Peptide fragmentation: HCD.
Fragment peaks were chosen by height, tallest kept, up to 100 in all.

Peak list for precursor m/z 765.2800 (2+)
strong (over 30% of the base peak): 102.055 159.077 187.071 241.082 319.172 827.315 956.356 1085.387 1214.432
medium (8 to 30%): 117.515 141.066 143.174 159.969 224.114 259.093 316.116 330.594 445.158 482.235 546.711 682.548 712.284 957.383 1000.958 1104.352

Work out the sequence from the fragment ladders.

The precursor has m/z 765.2800 and charge 2+, which gives a neutral mass of 1528.545 Da.

Beginning at water plus a proton (19.018), read the y ions from the C-terminus:
y? 319.172: +300.154 = a gap that this step does not resolve
y? 482.235: +163.063 = Y
y? 712.284: +230.049 = maybe D + D
y? 827.315: +115.031 = D
y? 956.356: +129.041 = E
y? 1085.387: +129.031 = E
y? 1214.432: +129.045 = E
MH+ - last y ion: 315.12 = tentatively E + W, order unknown

The b ions, taken from the N-terminus, build up from a proton (1.007):
b? 187.071: +186.064 = tentatively W, or A + D, or E + G, order unknown
b? 316.116: +129.045 = E
b? 445.158: +129.042 = E

Partial sequence: [186.064 Da]EEEED[230.049 Da]Y[300.154 Da].

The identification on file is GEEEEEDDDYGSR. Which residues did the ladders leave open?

GE weighs 186.064, for the gap of 186.064.
DD weighs 230.054, for the gap of 230.049.
GSR weighs 300.155, for the gap of 300.154.
Total: 1528.544 Da calculated, 1528.545 Da from the precursor.

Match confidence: very strong
Ions assigned:
immonium E: 102.055
a2: 159.077
b2: 187.071
internal EE-H2O: 241.082
internal EE: 259.093
b3: 316.116
y3: 319.172
b4: 445.158
y4: 482.235
y6: 712.284
y7: 827.315
y8: 956.356
y9: 1085.387
y10: 1214.432